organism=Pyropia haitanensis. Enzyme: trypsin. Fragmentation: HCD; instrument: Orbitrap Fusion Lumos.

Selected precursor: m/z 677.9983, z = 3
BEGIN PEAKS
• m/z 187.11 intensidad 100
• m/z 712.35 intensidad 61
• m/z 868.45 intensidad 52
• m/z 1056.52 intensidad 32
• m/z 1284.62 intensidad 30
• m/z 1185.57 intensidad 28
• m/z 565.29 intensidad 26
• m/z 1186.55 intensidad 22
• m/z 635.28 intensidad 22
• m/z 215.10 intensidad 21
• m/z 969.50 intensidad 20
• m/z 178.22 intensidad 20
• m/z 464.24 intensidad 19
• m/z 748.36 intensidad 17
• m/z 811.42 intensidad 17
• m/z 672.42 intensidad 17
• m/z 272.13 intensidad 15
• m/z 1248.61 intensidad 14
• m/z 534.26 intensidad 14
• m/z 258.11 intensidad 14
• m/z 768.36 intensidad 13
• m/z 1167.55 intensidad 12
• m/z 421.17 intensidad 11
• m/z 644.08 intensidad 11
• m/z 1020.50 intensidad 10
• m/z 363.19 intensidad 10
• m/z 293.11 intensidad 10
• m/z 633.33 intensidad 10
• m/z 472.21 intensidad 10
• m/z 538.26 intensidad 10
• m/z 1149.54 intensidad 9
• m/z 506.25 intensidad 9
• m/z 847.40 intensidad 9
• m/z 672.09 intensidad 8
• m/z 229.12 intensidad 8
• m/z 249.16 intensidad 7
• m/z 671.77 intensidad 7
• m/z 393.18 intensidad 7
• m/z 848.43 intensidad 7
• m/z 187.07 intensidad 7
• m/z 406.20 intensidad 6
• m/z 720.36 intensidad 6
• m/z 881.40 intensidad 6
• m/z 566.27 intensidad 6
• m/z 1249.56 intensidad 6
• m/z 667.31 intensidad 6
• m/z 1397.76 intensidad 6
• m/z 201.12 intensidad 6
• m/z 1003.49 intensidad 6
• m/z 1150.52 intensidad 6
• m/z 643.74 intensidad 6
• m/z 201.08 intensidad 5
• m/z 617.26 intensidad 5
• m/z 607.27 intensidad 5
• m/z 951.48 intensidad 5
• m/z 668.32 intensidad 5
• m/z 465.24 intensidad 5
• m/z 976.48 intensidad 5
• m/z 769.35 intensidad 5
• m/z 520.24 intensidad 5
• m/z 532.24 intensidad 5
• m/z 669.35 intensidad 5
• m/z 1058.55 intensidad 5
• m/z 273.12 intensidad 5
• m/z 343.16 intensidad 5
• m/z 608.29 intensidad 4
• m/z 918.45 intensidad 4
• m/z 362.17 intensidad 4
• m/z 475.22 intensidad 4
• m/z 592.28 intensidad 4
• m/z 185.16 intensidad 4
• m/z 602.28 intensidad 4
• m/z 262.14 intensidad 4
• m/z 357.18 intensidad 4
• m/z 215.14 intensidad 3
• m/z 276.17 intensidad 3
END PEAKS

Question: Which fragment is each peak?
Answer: y2 (262.14) | y3 (363.19) | y4 (464.24) | y5 (565.29) | y6 (712.35) | y7 (811.42) | y8 (868.45) | y9 (969.50) | y10 (1056.52) | y11 (1185.57) | y12 (1284.62) | b2 (215.10) | b3 (272.13) | b4 (343.16) | b5 (472.21) | b6 (635.28) | b7 (748.36) | b9 (976.48) | y9-H2O (951.48) | y11-H2O (1167.55) | b6-H2O (617.26) | a2 (187.11) | a7 (720.36) | internal VE-CO (201.12) | internal VE (229.12) | internal GAE (258.11) | internal EY (293.11) | internal VGAE (357.18) | internal GAEY (421.17)

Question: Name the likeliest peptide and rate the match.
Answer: DVGAEYIVESTGVFTTTDK [very high]

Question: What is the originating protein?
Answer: Uncharacterized protein (I4F81_010536, A0ACC3CDJ6, Pyropia yezoensis), residues 88 to 106; the same sequence is also encoded elsewhere (other genes: 1).

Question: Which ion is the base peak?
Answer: The ion observed at m/z 187.11 is a2. It represents the first 2 residues (DV), charge 1+, minus CO.